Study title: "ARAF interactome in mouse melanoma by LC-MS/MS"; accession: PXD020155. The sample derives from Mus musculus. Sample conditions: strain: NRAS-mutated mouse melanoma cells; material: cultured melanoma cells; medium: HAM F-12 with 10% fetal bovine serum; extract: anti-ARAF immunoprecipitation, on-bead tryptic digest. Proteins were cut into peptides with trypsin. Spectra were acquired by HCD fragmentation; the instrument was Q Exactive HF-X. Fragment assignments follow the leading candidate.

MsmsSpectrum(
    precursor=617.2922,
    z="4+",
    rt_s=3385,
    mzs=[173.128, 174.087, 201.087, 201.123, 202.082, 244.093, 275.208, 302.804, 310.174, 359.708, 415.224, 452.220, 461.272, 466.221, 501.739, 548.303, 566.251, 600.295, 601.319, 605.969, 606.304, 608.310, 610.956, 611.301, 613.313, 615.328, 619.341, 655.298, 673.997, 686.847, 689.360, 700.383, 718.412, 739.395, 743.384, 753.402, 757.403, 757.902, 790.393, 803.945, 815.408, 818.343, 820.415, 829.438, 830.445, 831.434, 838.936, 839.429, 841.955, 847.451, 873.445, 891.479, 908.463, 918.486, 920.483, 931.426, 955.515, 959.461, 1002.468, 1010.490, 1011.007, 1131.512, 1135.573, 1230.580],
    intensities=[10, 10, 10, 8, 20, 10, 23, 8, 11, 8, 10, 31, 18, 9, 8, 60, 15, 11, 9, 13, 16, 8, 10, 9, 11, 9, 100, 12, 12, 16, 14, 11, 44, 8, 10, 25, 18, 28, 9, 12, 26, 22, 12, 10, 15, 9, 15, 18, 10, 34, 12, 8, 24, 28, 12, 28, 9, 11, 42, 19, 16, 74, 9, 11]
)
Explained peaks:
873.445 → y8
615.328 → y11(2+)
700.383 → y13(2+)
757.902 → y14(2+)
815.408 → y15(2+)
605.969 → y16(3+)
1010.490 → y18(2+)
673.997 → y18(3+)
202.082 → b2
174.087 → a2
606.304 → y16(3+)+i
Proposed sequence: NSNMGFWDDAVKEVGPRNSTNK (highly likely)
Elemental formula: C104H160N32O36S
Theoretical neutral mass: 2465.1394 Da
Explained intensity: 15%
Species: Mus musculus
Further peaks fit a co-eluting peptide: GDYYRYLAEVASGEKK [z=3] - y2 275.208, y4 461.272, y5 548.303, y6 619.341, b6 818.343, y8 847.451, y9 918.486, b7 931.426, b8 1002.468, b10 1230.580